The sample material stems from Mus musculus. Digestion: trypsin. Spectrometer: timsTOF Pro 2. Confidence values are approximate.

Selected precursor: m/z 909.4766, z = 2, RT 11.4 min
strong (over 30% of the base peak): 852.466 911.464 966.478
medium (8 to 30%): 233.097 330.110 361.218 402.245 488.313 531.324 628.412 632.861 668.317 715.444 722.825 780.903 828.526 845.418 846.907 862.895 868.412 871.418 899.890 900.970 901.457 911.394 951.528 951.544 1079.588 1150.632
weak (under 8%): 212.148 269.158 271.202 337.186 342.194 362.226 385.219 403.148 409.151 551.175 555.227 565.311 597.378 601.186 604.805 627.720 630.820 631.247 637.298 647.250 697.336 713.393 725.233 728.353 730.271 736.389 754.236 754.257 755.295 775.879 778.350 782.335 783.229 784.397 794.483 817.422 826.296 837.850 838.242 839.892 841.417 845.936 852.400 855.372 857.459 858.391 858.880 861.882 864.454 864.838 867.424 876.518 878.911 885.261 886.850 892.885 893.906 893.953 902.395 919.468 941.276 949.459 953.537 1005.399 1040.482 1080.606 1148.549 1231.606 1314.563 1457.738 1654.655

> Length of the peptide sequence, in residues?
The peptide has 16 residues.

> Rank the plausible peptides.
KEC(+57.02)HLAQVPSHAVVSR, probability 0.99

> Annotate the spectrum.
361.218	y3
531.324	y5
555.227	b4
668.317	b5
780.903	y14²⁺
845.418	y15²⁺
852.466	y8
867.424	b7
900.970	p-NH3²⁺
949.459	b8-NH3
951.544	y9
966.478	b8
1079.588	y10
1150.632	y11
1457.738	b13

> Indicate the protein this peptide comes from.
Lactotransferrin (Ltf, P08071), residues 261 to 276.